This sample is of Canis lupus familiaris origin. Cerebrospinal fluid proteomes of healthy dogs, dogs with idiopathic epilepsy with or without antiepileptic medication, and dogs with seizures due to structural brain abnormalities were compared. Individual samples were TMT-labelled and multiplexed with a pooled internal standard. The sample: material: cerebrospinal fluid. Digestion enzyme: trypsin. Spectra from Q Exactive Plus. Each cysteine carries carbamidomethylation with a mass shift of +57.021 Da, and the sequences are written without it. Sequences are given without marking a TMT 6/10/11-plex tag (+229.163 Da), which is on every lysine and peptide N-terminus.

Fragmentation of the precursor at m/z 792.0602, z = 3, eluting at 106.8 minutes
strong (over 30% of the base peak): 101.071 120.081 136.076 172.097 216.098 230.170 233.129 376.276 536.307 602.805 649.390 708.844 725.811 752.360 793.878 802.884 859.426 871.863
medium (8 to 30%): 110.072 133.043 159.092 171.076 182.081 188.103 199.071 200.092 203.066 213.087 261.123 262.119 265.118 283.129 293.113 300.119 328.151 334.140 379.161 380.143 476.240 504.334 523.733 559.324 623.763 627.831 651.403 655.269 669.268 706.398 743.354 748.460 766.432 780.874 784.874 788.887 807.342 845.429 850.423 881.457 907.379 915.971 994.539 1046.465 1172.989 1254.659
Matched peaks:
120.081 imm F
136.076 imm Y
182.081 y1
230.170 whole tag
265.118 y2-H2O
283.129 y2
300.119 int. SPD
379.161 y3-H2O
380.143 y3-NH3
476.240 b2
602.805 b9++
708.844 b11++
743.354 b12-H2O++
752.360 b12++
793.878 b13-H2O++
802.884 b13++
850.423 b14-H2O++
859.426 b14++
915.971 b15++
Candidates: {"MDRPMSGISPDSTLLFNTY": "near certain, 99%"}
Theoretical neutral mass: 2373.1548 Da
Matched intensity: 42%
Bonds covered: 9 of 18
Peptide ends: one end was not made by the enzyme
Residues the ladder does not order: M1-D2, R3-S9, P10-D11, F16-N17